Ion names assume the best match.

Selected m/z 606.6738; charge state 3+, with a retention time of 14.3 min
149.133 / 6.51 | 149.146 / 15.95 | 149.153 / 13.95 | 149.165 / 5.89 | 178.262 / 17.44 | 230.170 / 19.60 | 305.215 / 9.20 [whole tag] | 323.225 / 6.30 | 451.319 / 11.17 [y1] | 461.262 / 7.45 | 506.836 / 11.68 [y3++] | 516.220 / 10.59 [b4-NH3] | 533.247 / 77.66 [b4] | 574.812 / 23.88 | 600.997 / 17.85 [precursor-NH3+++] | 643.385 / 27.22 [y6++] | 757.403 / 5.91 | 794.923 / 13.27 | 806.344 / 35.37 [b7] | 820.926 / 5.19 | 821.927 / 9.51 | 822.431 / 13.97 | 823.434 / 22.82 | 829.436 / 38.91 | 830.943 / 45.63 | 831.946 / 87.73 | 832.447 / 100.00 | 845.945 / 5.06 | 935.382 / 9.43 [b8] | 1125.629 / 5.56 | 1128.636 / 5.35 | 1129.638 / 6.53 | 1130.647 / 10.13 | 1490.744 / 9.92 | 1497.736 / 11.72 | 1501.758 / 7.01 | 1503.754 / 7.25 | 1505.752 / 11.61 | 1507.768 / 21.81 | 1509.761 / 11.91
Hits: {"RFNDGTDEK(tmtpro)K(tmtpro)": "65%", "anything else": "35%"}
Observed mass: 1817.000 Da

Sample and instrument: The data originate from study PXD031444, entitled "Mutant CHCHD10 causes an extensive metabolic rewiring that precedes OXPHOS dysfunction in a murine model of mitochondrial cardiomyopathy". Sample: Mus musculus. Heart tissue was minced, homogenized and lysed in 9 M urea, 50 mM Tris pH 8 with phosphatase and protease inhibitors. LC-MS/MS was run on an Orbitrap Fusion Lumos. Digestion protease: trypsin. Instrument: Orbitrap Fusion Lumos; fragmentation: HCD.